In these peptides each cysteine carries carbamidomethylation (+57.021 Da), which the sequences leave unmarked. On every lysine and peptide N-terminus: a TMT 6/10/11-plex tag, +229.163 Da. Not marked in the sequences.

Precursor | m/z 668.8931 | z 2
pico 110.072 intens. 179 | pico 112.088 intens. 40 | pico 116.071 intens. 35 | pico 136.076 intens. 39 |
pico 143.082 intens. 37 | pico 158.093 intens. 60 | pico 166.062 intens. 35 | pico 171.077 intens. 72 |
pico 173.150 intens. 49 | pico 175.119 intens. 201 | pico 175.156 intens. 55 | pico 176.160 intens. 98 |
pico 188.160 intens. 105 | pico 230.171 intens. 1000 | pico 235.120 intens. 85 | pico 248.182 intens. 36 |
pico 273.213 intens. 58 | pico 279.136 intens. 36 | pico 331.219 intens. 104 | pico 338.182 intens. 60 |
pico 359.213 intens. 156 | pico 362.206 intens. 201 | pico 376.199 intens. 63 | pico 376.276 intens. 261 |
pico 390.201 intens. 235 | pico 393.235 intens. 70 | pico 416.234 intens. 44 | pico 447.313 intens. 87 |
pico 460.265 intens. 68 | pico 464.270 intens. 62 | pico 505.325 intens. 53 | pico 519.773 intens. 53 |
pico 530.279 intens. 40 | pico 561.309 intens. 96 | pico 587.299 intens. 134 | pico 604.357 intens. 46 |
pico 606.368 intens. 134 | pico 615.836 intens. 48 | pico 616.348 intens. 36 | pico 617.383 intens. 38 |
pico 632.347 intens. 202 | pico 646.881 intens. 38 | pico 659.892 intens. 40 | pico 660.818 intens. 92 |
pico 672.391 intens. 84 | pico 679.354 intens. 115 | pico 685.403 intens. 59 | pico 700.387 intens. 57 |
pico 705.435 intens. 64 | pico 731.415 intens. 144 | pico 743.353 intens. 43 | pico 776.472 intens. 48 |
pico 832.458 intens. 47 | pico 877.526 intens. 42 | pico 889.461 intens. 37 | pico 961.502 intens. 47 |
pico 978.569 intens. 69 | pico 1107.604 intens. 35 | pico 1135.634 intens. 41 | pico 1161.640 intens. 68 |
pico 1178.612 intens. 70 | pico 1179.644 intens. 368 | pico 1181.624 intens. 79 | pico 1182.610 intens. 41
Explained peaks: 376.276 y1 +K, 505.325 y2 +E, 606.368 y3 +T, 705.435 y4 +V, 776.472 y5 +A, 877.526 y6 +T, 978.569 y7 +T, 359.213 b1 +E, 460.265 b2 +T, 561.309 b3 +T, 632.347 b4 +A, 731.415 b5 +V, 832.458 b6 +T, 961.502 b7 +E, 331.219 a1, 659.892 p-H2O++, 230.171 intact tag
Top candidate: ETTAVTEK
Conf.: almost certain, 99%
Mods: only the fixed ones
Bond coverage: 7 of 7
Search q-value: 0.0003
Species: Homo sapiens

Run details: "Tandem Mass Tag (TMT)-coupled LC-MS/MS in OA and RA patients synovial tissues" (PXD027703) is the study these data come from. The sample was prepared from Homo sapiens. The sample: run type: fraction series; material: synovial tissue; mixed groups: rheumatoid arthritis pools and osteoarthritis pools; extract: high pH reversed-phase peptide fraction. The protease here was trypsin. Spectra from Q Exactive, fragmentation method HCD.